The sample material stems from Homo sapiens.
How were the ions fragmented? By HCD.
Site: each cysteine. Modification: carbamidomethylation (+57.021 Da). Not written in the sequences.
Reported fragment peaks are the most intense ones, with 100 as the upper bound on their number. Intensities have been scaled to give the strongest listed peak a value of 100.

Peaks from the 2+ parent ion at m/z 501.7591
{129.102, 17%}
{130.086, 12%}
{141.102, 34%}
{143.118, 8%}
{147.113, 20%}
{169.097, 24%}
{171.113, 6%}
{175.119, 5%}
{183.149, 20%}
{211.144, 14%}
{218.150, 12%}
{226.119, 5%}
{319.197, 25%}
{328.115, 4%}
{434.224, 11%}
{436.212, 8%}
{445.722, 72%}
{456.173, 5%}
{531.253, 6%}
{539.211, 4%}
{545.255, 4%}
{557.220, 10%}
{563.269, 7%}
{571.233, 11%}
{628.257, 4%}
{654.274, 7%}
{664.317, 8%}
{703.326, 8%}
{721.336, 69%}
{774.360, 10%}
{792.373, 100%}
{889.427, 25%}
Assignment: LPAGTEDTAK (99%)
Mods: none; Chemical formula: C42H71N11O17; Bond coverage: 9 of 9; Organism: Homo sapiens; Order taken from the database: none
Ions assigned: 129.102 = y1-H2O+; 130.086 = y1-NH3+; 141.102 = int(PA-CO); 147.113 = y1+; 169.097 = int(PA); 183.149 = a2+; 211.144 = b2+; 218.150 = y2+; 226.119 = int(PAG); 319.197 = y3+; 434.224 = y4+; 436.212 = y9-H2O++; 545.255 = y5-H2O+; 563.269 = y5+; 571.233 = int(PAGTED); 664.317 = y6+; 703.326 = y7-H2O+; 721.336 = y7+; 774.360 = y8-H2O+; 792.373 = y8+; 889.427 = y9+